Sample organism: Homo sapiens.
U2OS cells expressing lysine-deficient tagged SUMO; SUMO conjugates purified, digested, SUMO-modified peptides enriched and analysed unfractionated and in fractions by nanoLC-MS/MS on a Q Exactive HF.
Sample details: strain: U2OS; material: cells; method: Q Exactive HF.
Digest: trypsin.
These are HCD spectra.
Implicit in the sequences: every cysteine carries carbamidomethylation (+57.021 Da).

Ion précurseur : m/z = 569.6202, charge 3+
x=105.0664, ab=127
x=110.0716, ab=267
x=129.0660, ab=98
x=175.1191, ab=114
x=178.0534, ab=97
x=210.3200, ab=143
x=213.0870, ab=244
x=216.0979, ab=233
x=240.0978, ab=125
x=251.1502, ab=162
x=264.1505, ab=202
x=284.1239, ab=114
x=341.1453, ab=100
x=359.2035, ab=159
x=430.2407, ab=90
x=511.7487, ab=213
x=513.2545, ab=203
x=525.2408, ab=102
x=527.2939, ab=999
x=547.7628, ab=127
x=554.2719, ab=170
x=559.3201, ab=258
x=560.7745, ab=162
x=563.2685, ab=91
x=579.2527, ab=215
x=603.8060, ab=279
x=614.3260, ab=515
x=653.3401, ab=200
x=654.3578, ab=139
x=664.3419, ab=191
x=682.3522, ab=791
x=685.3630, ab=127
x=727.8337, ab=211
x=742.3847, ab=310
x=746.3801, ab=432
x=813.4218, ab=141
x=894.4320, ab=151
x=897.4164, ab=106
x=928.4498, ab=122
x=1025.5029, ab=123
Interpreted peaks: 129.0660 [internal AG], 175.1191 [y1+], 213.0870 [internal DP], 216.0979 [internal GAS], 264.1505 [y5++], 284.1239 [internal PDA], 341.1453 [internal PDAG], 359.2035 [y3+], 430.2407 [y4+], 511.7487 [b10++], 513.2545 [y11++], 527.2939 [y5+], 614.3260 [y6+], 654.3578 [a6+], 664.3419 [b6-H2O+], 682.3522 [b6+], 685.3630 [y7+], 742.3847 [y8+], 813.4218 [y9+], 894.4320 [b8+], 928.4498 [y10+], 1025.5029 [y11+]
Top candidate: EARDPLPDAGASPAPSR
Match confidence: 99%
PTMs: none | Formula: C71H115N23O26 | Matched intensity: 62% | Cleavages seen: 10 of 16 | Protein: Protein phosphatase 1D (PPM1D, O15297)